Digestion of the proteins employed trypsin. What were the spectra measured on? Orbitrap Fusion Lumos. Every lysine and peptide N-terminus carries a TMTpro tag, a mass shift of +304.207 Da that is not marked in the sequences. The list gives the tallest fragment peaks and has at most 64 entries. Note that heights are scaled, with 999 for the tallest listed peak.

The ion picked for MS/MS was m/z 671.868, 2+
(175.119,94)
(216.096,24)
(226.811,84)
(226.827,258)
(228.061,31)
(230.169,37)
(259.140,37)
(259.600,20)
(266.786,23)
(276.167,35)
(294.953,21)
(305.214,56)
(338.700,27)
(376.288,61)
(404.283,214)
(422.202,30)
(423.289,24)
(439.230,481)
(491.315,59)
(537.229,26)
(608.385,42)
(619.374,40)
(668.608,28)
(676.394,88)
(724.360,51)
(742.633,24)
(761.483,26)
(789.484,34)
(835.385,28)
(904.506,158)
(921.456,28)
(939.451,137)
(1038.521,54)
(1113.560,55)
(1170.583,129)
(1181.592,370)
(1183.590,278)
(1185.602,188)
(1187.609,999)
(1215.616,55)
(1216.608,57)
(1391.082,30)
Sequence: VSQGIDYTR - firm, 99%
Mods: only the fixed ones
Elemental formula: C52[13C]7H96N14[15N]2O19
Theoretical neutral mass: 1341.7213 Da
Explained intensity: 36%
Bond coverage: 8 of 8
Precursor neutral mass: 1341.721 Da
Order taken from the database: none
Explained peaks:
ion	m/z
y3	439.230
b1	404.283
b6	904.506
y8	939.451
y1	175.119
b4	676.394
a1	376.288
b2	491.315
whole tag	305.214
y6	724.360
b3	619.374
y2-NH3	259.140
y2	276.167
b5	789.484
y3-NH3	422.202
y4-NH3	537.229
a5	761.483